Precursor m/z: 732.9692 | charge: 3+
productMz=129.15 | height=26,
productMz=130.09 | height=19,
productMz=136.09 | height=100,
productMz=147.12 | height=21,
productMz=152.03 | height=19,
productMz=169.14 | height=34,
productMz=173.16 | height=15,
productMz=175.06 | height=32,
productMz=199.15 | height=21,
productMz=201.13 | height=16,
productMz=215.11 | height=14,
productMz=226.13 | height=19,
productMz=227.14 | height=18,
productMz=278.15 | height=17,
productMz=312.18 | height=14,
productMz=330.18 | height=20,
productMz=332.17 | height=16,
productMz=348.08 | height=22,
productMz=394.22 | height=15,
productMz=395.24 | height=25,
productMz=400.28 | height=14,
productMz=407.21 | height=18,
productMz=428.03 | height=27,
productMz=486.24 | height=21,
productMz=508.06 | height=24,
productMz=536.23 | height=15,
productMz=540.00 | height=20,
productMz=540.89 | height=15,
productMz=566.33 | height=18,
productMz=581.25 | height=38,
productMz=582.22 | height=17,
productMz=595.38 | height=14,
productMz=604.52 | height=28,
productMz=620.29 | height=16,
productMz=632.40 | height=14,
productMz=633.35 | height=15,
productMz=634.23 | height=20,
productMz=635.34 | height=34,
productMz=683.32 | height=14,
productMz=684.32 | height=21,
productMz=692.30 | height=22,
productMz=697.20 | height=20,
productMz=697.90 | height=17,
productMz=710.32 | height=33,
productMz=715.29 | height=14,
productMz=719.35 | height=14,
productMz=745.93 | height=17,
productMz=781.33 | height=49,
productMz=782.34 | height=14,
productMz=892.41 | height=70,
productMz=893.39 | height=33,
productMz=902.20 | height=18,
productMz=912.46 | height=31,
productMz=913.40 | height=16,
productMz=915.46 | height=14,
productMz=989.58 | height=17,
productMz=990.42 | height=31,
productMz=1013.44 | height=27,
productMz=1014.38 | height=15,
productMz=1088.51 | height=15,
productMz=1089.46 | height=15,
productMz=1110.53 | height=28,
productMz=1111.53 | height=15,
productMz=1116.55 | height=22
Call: SIS[Phospho]HPESGDPPTMAEGEGYR
How sure: 55%
Also possible: SISHPES[Phospho]GDPPTMAEGEGYR (25%); S[Phospho]ISHPESGDPPTMAEGEGYR (15%)
Localization is not certain.
Source protein: Acyl-coenzyme A thioesterase 11 (Acot11, Q8VHQ9)
Protein positions: 25-44
Organism: Mus musculus
Observed mass: 2195.886 Da
Fragment assignments under the best match:
productMz=129.15 | height=26 | ion=none,
productMz=130.09 | height=19 | ion=none,
productMz=136.09 | height=100 | ion=immonium Y,
productMz=147.12 | height=21 | ion=none,
productMz=152.03 | height=19 | ion=none,
productMz=169.14 | height=34 | ion=none,
productMz=173.16 | height=15 | ion=a2,
productMz=175.06 | height=32 | ion=y1,
productMz=199.15 | height=21 | ion=none,
productMz=201.13 | height=16 | ion=b2,
productMz=215.11 | height=14 | ion=none,
productMz=226.13 | height=19 | ion=none,
productMz=227.14 | height=18 | ion=none,
productMz=278.15 | height=17 | ion=none,
productMz=312.18 | height=14 | ion=none,
productMz=330.18 | height=20 | ion=none,
productMz=332.17 | height=16 | ion=none,
productMz=348.08 | height=22 | ion=none,
productMz=394.22 | height=15 | ion=none,
productMz=395.24 | height=25 | ion=y3,
productMz=400.28 | height=14 | ion=none,
productMz=407.21 | height=18 | ion=b4-H3PO4,
productMz=428.03 | height=27 | ion=none,
productMz=486.24 | height=21 | ion=none,
productMz=508.06 | height=24 | ion=none,
productMz=536.23 | height=15 | ion=none,
productMz=540.00 | height=20 | ion=none,
productMz=540.89 | height=15 | ion=none,
productMz=566.33 | height=18 | ion=none,
productMz=581.25 | height=38 | ion=y5,
productMz=582.22 | height=17 | ion=y5 13C,
productMz=595.38 | height=14 | ion=none,
productMz=604.52 | height=28 | ion=y11^2,
productMz=620.29 | height=16 | ion=none,
productMz=632.40 | height=14 | ion=none,
productMz=633.35 | height=15 | ion=b6-H3PO4,
productMz=634.23 | height=20 | ion=none,
productMz=635.34 | height=34 | ion=none,
productMz=683.32 | height=14 | ion=none,
productMz=684.32 | height=21 | ion=none,
productMz=692.30 | height=22 | ion=y6-H2O,
productMz=697.20 | height=20 | ion=none,
productMz=697.90 | height=17 | ion=none,
productMz=710.32 | height=33 | ion=y6,
productMz=715.29 | height=14 | ion=none,
productMz=719.35 | height=14 | ion=none,
productMz=745.93 | height=17 | ion=none,
productMz=781.33 | height=49 | ion=y7,
productMz=782.34 | height=14 | ion=y7 13C,
productMz=892.41 | height=70 | ion=b9-H3PO4,
productMz=893.39 | height=33 | ion=b9-H3PO4 13C,
productMz=902.20 | height=18 | ion=b17^2,
productMz=912.46 | height=31 | ion=y8,
productMz=913.40 | height=16 | ion=y8 13C,
productMz=915.46 | height=14 | ion=y17^2,
productMz=989.58 | height=17 | ion=none,
productMz=990.42 | height=31 | ion=b9,
productMz=1013.44 | height=27 | ion=y9,
productMz=1014.38 | height=15 | ion=y9 13C,
productMz=1088.51 | height=15 | ion=none,
productMz=1089.46 | height=15 | ion=none,
productMz=1110.53 | height=28 | ion=y10,
productMz=1111.53 | height=15 | ion=y10 13C,
productMz=1116.55 | height=22 | ion=none

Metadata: Sample from Mus musculus. Measurements were performed with Orbitrap Fusion Lumos as the instrument. Expect fragment mass errors of up to 0.5 m/z.